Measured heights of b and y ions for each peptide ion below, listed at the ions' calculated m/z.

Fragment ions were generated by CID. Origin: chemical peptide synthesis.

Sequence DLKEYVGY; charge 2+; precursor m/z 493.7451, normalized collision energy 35
picco 182.081: 380 y1,
picco 229.118: 190 b2,
picco 239.103: 689 y2,
picco 338.171: 130 y3,
picco 357.213: 40 b3,
picco 374.697: 10 b6++,
picco 403.208: 70 b7++,
picco 436.232: 30 y7++,
picco 486.256: 30 b4,
picco 501.234: 20 y4,
picco 630.277: 110 y5,
picco 649.319: 210 b5,
picco 748.388: 999 b6,
picco 758.372: 699 y6,
picco 805.409: 529 b7

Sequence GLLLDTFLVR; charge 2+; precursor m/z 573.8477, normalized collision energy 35
picco 171.113: 30 b2,
picco 175.119: 90 y1,
picco 274.187: 220 y2,
picco 284.197: 460 b3,
picco 387.271: 190 y3,
picco 397.281: 280 b4,
picco 432.253: 20 y7++,
picco 488.795: 669 y8++,
picco 512.308: 150 b5,
picco 534.340: 220 y4,
picco 545.337: 210 y9++,
picco 613.356: 150 b6,
picco 635.388: 270 y5,
picco 750.414: 999 y6,
picco 760.424: 140 b7,
picco 863.499: 759 y7,
picco 873.508: 210 b8,
picco 972.576: 240 b9,
picco 976.583: 200 y8

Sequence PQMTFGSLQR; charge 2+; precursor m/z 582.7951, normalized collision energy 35
picco 175.119: 10 y1,
picco 226.119: 350 b2,
picco 303.178: 40 y2,
picco 357.159: 150 b3,
picco 416.262: 40 y3,
picco 458.207: 70 b4,
picco 503.294: 70 y4,
picco 534.269: 50 y9++,
picco 560.315: 340 y5,
picco 605.275: 50 b5,
picco 662.297: 10 b6,
picco 707.383: 290 y6,
picco 808.431: 480 y7,
picco 862.413: 10 b8,
picco 939.472: 999 y8,
picco 990.471: 20 b9,
picco 1067.530: 50 y9